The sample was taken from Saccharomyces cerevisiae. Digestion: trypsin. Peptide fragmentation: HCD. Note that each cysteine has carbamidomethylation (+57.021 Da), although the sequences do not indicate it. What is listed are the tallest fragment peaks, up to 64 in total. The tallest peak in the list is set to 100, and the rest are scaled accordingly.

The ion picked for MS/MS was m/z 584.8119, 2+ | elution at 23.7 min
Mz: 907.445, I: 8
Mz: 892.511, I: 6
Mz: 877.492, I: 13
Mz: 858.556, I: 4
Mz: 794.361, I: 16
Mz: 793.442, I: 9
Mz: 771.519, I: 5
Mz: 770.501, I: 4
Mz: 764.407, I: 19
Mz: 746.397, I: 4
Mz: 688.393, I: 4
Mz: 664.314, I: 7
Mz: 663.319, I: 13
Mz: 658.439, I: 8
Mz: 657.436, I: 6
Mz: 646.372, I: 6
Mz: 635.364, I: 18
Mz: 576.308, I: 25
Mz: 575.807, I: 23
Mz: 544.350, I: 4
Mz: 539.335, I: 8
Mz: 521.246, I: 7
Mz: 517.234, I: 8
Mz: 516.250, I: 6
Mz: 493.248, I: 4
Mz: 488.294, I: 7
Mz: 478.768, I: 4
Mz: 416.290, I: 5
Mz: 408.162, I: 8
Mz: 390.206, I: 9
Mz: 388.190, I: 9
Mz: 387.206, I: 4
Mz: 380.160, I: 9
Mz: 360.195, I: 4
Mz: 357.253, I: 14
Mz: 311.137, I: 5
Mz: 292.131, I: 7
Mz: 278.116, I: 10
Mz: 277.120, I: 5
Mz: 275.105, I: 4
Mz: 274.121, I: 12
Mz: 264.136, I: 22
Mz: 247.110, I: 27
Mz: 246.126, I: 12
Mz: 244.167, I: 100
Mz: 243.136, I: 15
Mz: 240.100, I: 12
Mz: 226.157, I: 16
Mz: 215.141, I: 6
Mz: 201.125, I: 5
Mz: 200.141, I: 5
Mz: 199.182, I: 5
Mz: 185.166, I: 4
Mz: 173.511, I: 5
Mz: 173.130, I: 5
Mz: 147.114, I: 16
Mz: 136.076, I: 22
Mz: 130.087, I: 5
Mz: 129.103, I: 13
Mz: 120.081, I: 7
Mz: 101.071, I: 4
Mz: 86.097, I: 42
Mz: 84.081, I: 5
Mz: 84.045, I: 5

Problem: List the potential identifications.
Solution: QYLEFMLPK 99%

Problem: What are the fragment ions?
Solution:
244.167,y2
86.097,imm. L/I
576.308,precursor-H2O(2+) M+1
575.807,precursor-H2O(2+)
136.076,imm. Y
264.136,a2
764.407,y6
635.364,y5
147.114,y1
794.361,b6-H2O
226.157,y2-H2O
243.136,int LE
357.253,y3
663.319,b5-H2O
877.492,y7
129.103,y1-H2O
274.121,b2-H2O
388.190,b3-NH3
390.206,int LEF
517.234,b4-NH3
907.445,b7-H2O
408.162,int EFM
120.081,imm. F
521.246,int LEFM
292.131,b2
488.294,y4
516.250,b4-H2O
215.141,int LE-CO
130.087,y1-NH3
84.045,imm. E-H2O
84.081,imm. K-NH3
277.120,int EF
101.071,a1
387.206,b3-H2O
746.397,y6-H2O
275.105,b2-NH3

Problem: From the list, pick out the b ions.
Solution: b2.

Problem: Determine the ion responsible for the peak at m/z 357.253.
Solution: The annotation at m/z 357.253 is y3, which stands for the last 3 residues (LPK), charge 1+.

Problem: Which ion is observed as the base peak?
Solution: The ion at m/z 244.167 is y2, corresponding to the last 2 residues (PK), charge 1+.